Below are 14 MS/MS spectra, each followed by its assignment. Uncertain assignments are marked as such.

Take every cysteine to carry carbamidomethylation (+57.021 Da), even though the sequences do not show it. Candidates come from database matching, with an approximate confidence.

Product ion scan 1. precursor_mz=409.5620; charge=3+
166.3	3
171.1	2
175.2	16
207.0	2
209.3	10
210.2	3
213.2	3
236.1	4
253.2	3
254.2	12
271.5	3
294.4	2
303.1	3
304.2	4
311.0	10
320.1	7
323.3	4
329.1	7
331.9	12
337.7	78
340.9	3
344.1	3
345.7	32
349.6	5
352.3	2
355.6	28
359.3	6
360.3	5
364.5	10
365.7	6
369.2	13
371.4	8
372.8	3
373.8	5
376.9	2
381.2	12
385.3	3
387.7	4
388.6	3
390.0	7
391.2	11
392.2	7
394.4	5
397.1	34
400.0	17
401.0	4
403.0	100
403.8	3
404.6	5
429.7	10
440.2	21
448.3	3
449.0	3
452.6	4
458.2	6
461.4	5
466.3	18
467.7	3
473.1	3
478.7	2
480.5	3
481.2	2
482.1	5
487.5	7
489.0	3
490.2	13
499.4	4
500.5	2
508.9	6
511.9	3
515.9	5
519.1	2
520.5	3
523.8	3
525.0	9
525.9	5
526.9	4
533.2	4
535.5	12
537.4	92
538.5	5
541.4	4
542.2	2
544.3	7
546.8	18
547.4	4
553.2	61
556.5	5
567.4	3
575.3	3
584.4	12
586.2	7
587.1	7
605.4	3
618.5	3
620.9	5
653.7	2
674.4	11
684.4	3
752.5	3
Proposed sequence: RPDAIHAQYR
Certainty: near certain
Peak labels: y1 = 175.2, y3 = 466.3, y4 = 537.4, y5 = 674.4, y5^2 = 337.7, y7^2 = 429.7, b2 = 254.2, b3 = 369.2, b4 = 440.2, b5 = 553.2, b6^2 = 345.7, b7^2 = 381.2, y4 isotope = 538.5

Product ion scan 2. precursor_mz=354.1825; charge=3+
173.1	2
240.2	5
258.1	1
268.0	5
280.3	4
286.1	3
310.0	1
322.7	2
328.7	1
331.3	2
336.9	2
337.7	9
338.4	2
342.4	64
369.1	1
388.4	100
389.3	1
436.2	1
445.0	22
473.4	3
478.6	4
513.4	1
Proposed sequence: DGLTDLDRR
Certainty: very likely
Peak labels: y4^2 = 280.3, y5^2 = 337.7, y6^2 = 388.4, y7^2 = 445.0, y8^2 = 473.4, b2 = 173.1, b3 = 286.1

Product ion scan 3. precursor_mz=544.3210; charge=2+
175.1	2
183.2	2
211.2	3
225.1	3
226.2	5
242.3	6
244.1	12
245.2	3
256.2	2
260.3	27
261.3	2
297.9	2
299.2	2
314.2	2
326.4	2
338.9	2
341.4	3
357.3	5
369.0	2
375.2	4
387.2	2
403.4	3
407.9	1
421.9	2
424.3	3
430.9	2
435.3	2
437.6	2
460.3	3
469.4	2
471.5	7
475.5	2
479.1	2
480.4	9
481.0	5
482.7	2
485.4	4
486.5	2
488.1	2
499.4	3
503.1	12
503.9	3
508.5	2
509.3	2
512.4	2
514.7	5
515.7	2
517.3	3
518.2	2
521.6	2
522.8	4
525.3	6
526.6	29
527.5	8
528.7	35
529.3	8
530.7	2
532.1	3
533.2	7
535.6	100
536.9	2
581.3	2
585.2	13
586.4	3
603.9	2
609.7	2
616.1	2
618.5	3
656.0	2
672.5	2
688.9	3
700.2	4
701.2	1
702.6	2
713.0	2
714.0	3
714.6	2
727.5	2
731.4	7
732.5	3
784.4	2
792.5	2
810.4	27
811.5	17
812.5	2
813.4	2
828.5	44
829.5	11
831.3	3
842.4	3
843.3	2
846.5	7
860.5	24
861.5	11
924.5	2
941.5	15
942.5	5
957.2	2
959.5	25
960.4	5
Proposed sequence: KVEIDKDLK
Certainty: near certain
Peak labels: y2 = 260.3, y3 = 375.2, y4 = 503.1, y6 = 731.4, y7 = 860.5, y8 = 959.5, y8^2 = 480.4, b5 = 585.2, b7 = 828.5, b8 = 941.5, y4-18 = 485.4, y7-18 = 842.4, b7-18 = 810.4, parent-18^2 = 535.6, y4-18 isotope = 486.5, y4 isotope = 503.9, y6 isotope = 732.5, b7-18 isotope = 811.5, b7 isotope = 829.5, y7-18 isotope = 843.3, y7 isotope = 861.5, y8 isotope = 960.4

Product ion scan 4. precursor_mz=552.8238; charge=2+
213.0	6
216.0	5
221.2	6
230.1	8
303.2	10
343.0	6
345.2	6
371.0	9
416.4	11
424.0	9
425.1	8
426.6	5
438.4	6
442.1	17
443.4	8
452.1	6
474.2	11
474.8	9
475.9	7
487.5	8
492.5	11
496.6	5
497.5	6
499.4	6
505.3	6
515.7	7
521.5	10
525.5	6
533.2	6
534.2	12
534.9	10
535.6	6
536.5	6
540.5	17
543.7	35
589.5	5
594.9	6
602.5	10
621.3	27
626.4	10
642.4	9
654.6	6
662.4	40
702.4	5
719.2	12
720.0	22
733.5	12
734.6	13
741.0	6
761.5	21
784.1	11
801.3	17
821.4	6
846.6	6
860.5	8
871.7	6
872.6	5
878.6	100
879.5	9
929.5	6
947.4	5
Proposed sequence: IIGSLEFGLR
Certainty: near certain
Peak labels: y3 = 345.2, y4 = 492.5, y5 = 621.3, y6 = 734.6, y7 = 821.4, y8 = 878.6, b4 = 371.0, y8-18 = 860.5, parent-18^2 = 543.7, y8 isotope = 879.5

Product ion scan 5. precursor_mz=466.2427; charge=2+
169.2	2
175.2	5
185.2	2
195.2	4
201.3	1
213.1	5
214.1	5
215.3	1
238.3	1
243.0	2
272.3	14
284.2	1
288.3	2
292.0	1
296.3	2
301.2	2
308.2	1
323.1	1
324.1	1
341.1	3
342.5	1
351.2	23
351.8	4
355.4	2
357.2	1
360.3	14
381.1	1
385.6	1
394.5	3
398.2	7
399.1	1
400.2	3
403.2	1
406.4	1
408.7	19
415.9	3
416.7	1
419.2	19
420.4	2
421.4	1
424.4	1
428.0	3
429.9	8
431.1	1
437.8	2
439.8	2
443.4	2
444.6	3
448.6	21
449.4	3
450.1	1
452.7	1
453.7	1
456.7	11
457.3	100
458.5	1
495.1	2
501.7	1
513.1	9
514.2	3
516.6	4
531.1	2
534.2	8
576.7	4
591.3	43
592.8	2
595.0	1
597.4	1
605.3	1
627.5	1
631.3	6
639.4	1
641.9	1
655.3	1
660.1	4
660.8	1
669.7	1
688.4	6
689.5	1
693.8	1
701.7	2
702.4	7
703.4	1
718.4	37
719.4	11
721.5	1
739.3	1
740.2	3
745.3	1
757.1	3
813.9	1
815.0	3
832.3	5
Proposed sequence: VNSDDIIR
Certainty: very likely
Peak labels: y1 = 175.2, y2 = 288.3, y5 = 631.3, y6 = 718.4, y7 = 832.3, b2 = 214.1, b5 = 531.1, b4-18 = 398.2, b5-18 = 513.1, b7-17 = 740.2, parent-18^2 = 457.3, b4-18 isotope = 399.1, y6 isotope = 719.4

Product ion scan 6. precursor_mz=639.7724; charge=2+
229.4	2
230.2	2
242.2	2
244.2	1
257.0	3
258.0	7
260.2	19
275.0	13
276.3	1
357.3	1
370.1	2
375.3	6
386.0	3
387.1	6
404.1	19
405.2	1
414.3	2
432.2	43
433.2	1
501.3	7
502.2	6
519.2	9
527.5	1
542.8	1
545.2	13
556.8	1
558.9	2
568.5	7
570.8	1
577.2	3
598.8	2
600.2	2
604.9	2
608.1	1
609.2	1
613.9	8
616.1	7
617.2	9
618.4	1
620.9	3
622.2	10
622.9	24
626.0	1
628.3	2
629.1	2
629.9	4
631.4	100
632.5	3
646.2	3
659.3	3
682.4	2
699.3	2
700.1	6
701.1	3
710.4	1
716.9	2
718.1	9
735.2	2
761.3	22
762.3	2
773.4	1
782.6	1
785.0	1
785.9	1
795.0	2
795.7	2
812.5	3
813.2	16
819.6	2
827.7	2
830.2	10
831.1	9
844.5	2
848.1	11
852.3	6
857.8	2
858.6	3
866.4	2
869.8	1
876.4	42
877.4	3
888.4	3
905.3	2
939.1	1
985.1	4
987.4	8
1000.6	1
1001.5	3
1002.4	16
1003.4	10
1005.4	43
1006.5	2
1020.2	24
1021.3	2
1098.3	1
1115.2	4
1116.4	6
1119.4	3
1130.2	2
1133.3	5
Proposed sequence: no peptide assigned

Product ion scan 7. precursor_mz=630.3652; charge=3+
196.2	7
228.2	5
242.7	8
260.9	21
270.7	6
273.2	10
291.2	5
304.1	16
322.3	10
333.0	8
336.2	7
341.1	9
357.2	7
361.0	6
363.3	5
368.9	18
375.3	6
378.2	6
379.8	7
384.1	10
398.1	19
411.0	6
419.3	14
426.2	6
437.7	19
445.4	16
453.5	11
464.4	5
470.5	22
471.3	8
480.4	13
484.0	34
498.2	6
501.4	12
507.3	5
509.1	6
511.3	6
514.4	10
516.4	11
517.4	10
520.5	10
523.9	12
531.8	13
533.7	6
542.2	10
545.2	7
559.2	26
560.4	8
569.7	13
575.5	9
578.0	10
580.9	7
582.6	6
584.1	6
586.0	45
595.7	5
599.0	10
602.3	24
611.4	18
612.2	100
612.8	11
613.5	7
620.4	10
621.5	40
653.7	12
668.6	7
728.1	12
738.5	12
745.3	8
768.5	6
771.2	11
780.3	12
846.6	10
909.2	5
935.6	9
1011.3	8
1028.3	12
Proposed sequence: none found

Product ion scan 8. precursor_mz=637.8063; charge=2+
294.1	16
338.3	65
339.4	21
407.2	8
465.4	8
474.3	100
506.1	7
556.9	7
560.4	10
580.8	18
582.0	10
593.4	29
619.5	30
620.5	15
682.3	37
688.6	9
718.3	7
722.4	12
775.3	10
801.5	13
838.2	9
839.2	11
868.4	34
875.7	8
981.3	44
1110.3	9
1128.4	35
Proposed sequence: (-17.03)-QSEPQEWIFK
Certainty: near certain
Peak labels: y2 = 294.1, y3 = 407.2, y4 = 593.4, y5 = 722.4, y7^2 = 474.3, b6 = 682.3, b7 = 868.4, b8 = 981.3, b9 = 1128.4, y7-18^2 = 465.4

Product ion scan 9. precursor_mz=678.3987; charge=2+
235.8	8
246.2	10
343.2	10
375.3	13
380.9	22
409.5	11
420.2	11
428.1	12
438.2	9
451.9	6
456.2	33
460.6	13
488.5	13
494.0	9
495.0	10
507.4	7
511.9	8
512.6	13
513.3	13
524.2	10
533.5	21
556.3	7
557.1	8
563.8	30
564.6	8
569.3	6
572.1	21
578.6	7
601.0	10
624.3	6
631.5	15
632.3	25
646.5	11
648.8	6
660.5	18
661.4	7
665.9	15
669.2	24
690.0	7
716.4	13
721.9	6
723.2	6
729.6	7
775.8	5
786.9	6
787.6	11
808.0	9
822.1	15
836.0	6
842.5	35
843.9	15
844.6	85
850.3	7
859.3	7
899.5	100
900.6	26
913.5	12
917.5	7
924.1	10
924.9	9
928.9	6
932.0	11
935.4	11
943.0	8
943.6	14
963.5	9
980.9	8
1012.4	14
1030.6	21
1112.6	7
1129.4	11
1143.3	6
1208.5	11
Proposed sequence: LVLSVGADLLEAR
Certainty: near certain
Peak labels: y2 = 246.2, y3 = 375.3, y4 = 488.5, y6 = 716.4, y7 = 787.6, y8 = 844.6, y9 = 943.6, y10 = 1030.6, b5 = 512.6, b6 = 569.3

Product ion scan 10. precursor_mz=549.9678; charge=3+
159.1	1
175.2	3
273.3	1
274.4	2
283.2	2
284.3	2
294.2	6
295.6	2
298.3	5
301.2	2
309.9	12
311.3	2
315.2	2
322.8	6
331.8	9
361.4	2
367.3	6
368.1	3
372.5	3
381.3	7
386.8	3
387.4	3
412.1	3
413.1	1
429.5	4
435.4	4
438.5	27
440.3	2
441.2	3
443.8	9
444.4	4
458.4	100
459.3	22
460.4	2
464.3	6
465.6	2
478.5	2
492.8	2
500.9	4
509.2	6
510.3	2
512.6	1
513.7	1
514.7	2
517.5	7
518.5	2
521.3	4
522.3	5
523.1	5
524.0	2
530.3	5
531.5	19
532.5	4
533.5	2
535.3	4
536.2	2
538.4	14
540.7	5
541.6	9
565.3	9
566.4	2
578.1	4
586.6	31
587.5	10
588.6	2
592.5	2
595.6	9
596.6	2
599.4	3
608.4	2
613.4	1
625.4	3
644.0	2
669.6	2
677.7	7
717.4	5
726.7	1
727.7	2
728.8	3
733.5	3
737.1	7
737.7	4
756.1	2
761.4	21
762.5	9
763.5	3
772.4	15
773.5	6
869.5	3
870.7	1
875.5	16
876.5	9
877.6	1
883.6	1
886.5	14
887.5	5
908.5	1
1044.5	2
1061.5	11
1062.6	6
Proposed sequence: no confident match

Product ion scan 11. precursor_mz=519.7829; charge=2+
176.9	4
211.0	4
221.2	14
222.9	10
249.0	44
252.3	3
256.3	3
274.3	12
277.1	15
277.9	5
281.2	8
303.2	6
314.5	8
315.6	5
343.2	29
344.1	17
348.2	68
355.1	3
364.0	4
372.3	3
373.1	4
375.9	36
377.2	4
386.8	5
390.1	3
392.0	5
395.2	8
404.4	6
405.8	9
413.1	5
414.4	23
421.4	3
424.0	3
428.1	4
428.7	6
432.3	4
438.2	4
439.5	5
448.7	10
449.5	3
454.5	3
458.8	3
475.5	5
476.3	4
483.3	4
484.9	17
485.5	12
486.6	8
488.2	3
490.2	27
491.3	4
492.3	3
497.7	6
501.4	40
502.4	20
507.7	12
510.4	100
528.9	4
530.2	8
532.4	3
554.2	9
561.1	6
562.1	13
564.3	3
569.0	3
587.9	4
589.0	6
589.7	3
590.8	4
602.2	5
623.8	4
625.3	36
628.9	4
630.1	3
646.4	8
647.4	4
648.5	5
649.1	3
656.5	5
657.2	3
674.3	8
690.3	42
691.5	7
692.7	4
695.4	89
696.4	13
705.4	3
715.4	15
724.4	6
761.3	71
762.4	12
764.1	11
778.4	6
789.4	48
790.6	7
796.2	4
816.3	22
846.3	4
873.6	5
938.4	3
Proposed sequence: DDLPLAAPAR
Certainty: long shot
Peak labels: y3 = 343.2, y4 = 414.4, y5 = 485.5, y7 = 695.4, y7^2 = 348.2, b5 = 554.2, b6 = 625.3, parent-18^2 = 510.4

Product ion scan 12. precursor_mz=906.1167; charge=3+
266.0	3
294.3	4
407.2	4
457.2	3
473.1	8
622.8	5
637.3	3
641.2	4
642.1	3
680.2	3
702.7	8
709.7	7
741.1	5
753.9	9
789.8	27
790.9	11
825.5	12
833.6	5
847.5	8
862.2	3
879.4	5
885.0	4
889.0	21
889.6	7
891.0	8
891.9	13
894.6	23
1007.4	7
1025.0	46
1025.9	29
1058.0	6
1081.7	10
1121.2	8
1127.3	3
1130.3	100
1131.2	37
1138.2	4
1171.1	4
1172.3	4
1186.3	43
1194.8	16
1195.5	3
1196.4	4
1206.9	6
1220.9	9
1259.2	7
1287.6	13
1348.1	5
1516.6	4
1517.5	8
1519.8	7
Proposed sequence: AAGEEPLPEEDPSNPIFKPIPEPSR
Certainty: very likely
Peak labels: y14^2 = 789.8, y15^2 = 847.5, y18^2 = 1025.0, y19^2 = 1081.7, y20^2 = 1130.3, y20^3 = 753.9, y21^2 = 1194.8, y22^2 = 1259.2, y23^2 = 1287.6, b9 = 894.6, y20-18^2 = 1121.2

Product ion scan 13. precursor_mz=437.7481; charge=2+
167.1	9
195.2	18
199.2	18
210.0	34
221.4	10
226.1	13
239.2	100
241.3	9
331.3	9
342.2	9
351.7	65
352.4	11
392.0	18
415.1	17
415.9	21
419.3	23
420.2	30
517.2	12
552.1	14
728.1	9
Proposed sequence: no reliable match

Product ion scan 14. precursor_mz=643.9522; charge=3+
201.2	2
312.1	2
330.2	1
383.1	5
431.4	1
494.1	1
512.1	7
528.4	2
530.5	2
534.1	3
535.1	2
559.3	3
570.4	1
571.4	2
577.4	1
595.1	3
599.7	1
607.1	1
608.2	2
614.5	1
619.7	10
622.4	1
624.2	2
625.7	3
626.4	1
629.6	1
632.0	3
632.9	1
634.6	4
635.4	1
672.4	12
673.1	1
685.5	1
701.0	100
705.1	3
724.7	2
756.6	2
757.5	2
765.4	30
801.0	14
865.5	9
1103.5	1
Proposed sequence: EAEAEGPEGGSAAAEGGERR
Certainty: very likely
Peak labels: y14^2 = 672.4, y15^2 = 701.0, y16^2 = 765.4, y17^2 = 801.0, y18^2 = 865.5, b3-18 = 312.1, b4-18 = 383.1, b5-18 = 512.1

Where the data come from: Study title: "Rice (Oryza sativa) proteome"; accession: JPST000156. Sample origin: Oryza sativa. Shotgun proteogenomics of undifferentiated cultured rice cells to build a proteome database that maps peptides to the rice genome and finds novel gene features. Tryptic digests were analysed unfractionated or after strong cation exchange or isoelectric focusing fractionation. The peptides come from proteins digested with trypsin. The mass spectrometer was LTQ Orbitrap. The fragment scans are low resolution (about ±0.5 m/z).